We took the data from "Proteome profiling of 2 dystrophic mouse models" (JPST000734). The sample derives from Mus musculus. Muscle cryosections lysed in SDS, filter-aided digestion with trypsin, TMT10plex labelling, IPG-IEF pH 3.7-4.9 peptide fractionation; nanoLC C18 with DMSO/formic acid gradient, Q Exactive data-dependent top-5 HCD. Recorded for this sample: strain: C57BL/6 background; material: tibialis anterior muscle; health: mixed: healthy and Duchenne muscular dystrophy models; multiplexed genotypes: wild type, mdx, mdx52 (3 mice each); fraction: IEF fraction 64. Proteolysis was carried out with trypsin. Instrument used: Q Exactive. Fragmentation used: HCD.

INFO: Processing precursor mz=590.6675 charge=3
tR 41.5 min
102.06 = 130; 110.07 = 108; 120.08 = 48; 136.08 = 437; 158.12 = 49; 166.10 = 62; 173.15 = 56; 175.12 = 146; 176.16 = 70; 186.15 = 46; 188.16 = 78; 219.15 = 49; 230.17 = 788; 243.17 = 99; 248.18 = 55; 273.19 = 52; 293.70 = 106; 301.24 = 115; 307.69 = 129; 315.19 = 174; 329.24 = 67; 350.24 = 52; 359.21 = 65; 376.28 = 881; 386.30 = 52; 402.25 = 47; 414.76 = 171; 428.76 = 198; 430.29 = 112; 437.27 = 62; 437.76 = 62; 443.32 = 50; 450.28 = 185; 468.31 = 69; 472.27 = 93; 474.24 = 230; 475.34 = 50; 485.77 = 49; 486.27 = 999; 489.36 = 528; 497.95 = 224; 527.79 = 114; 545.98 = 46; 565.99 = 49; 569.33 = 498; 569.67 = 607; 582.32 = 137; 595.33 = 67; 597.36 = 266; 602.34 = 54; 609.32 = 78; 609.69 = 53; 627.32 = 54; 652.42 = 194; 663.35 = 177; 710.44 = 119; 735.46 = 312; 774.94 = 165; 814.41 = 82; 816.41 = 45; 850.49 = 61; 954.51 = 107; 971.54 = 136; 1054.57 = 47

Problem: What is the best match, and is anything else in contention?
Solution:
1) (tmt)-VRELEDM(ox)YLK(tmt) (confident, 99%)

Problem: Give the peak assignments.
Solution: 102.06 [immonium E], 136.08 [immonium Y], 230.17 [tag ion], 243.17 [b2++], 301.24 [a1], 307.69 [b3++], 329.24 [b1], 376.28 [y1], 428.76 [b5++], 468.31 [b2-NH3], 486.27 [b6++], 489.36 [y2], 569.33 [prec-CH4SO+++], 569.67 [prec-CH4SO+++ isotope], 597.36 [b3-NH3], 652.42 [y3], 710.44 [b4-NH3], 735.46 [y4-CH4SO], 850.49 [y5-CH4SO], 954.51 [b6-NH3], 971.54 [b6], 1054.57 [b7-CH4SO]

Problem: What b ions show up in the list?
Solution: b1, b2, b3, b5 and b6.